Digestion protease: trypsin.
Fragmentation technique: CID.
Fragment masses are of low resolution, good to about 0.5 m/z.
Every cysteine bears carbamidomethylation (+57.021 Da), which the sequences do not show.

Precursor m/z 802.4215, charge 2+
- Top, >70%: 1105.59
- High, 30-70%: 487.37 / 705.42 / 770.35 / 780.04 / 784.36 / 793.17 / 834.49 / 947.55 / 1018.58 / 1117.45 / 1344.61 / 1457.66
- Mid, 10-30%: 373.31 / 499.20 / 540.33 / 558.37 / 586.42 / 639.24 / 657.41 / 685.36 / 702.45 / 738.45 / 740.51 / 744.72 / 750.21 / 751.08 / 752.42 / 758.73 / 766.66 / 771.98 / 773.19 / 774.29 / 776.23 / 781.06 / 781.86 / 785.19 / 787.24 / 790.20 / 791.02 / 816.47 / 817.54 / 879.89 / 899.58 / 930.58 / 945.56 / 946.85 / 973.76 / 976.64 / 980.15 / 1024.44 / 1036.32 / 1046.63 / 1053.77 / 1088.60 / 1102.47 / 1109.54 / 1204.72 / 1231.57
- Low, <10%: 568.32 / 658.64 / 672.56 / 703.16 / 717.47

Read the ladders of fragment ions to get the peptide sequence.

Precursor neutral mass is 1602.828 Da (m/z 802.4215, charge state 2+).

y series, reading in from the C-terminus, initial value water plus a proton (19.018):
y(n) 373.31: +354.29 = a gap (residues unknown)
y(n) 487.37: +114.06 = N
y(n) 558.37: +71.00 = A
y(n) 705.42: +147.05 = a gap consistent with F, or M(+15.99)
y(n) 834.49: +129.07 = E
y(n) 947.55: +113.06 = L/I
y(n) 1018.58: +71.03 = A
y(n) 1105.59: +87.01 = S
y(n) 1204.72: +99.13 = V
What is left from the last y ion to MH+: 399.12 = a gap (residues unknown)

b series, read from the N-terminus, starting from a proton (1.007):
b(n) 499.20: +498.19 = a gap (residues unknown)
b(n) 586.42: +87.22 = S
b(n) 657.41: +70.99 = A
b(n) 770.35: +112.94 = L/I
b(n) 899.58: +129.23 = E
b(n) 1046.63: +147.05 = a gap consistent with F, or M(+15.99)
b(n) 1117.45: +70.82 = A
b(n) 1231.57: +114.12 = N
b(n) 1344.61: +113.04 = L/I
b(n) 1457.66: +113.05 = L/I
Subtracting water and the last b ion from MH+: 128.17 = K/Q

Together the steps give <gap 399.12>VSALE<gap 147.05>ANLL(K/Q), with each open stretch written as its mass. Any L could be I.

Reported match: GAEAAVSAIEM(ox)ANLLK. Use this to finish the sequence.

GAEAA weighs 399.175, for the gap of 399.12.
M(ox) weighs 147.035, for the gap of 147.05.
Calculated mass 1602.829 Da; observed 1602.828 Da.

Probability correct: 0.99
Fragment annotation: 373.31 = y3, 487.37 = y4, 499.20 = b6, 540.33 = y5-18, 558.37 = y5, 568.32 = b7-18, 586.42 = b7, 639.24 = b8-18, 657.41 = b8, 705.42 = y6, 738.45 = y14^2, 752.42 = b9-18, 770.35 = b9, 793.17 = parent-18^2, 816.47 = y7-18, 834.49 = y7, 899.58 = b10, 947.55 = y8, 1018.58 = y9, 1046.63 = b11, 1088.60 = y10-17, 1105.59 = y10, 1117.45 = b12, 1204.72 = y11, 1231.57 = b13, 1344.61 = b14, 1457.66 = b15